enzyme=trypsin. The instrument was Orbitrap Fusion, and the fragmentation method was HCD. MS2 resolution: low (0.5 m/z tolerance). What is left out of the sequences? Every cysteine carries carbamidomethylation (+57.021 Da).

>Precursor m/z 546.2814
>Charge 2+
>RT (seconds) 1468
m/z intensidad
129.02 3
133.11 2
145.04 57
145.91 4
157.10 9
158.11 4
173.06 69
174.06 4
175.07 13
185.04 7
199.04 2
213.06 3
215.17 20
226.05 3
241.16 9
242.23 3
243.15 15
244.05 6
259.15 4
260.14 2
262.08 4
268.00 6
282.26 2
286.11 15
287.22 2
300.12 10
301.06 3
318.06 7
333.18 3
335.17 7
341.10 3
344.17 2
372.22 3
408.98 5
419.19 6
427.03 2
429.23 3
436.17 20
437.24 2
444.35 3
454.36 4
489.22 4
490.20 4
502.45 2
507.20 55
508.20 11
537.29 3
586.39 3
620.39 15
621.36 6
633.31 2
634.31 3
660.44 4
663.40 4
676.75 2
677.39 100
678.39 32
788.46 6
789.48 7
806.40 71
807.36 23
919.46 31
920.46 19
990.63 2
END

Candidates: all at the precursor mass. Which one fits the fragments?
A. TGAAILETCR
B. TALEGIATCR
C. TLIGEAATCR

Answer: B

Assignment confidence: high
Peak annotations: y1 = 175.07, y2 = 335.17, y3 = 436.17, y4 = 507.20, y5 = 620.39, y6 = 677.39, y7 = 806.40, y8 = 919.46, y9 = 990.63, b2 = 173.06, b3 = 286.11, y1-H2O = 157.10, y2-NH3 = 318.06, y3-NH3 = 419.19, y4-H2O = 489.22, a2 = 145.04, parent-H2O^2+ = 537.29, y3 iso1 = 437.24, y4 iso1 = 508.20, y5 iso1 = 621.36, y6 iso1 = 678.39, y7 iso1 = 807.36, y8 iso1 = 920.46